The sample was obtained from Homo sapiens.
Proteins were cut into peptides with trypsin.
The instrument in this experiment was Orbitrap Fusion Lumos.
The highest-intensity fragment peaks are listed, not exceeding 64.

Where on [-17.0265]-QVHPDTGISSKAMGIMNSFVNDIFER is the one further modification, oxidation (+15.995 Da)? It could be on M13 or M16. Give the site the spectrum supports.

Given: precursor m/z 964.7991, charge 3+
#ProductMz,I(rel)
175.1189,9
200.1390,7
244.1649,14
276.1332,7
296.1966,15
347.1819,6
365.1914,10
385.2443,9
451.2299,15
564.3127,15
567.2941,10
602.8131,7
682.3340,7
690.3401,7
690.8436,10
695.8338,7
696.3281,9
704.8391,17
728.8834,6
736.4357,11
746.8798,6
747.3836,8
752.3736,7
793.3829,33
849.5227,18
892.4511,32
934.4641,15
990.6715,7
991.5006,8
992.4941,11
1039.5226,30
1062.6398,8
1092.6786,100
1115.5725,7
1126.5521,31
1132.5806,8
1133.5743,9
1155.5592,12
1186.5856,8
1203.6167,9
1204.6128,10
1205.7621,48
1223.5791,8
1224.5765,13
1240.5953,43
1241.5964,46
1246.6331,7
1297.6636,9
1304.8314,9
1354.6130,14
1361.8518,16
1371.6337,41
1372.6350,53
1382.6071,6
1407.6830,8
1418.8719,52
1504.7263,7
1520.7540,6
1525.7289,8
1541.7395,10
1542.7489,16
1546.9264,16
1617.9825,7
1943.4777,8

The modification lies on M13, hence [-17.0265]-QVHPDTGISSKAM[+15.9949]GIMNSFVNDIFER. M13, not M16, is consistent with y11 at 1371.6337 and y13 at 1541.7395.

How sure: 90%
Peak identities:
175.12,y1 +R
451.23,y3 +FE
564.31,y4 +I
793.38,y6 +ND
892.45,y7 +V
1039.52,y8 +F
1126.55,y9 +S
1240.60,y10 +N
1371.63,y11 +M
1541.74,y13 +GI
1224.58,y22(2+)
1223.58,y10-NH3
1354.61,y11-NH3
1186.59,b12-H2O
1504.73,b15-NH3
752.37,b15-H2O(2+)
1241.60,y10 M+1
1372.64,y11 M+1
1542.75,y13 M+1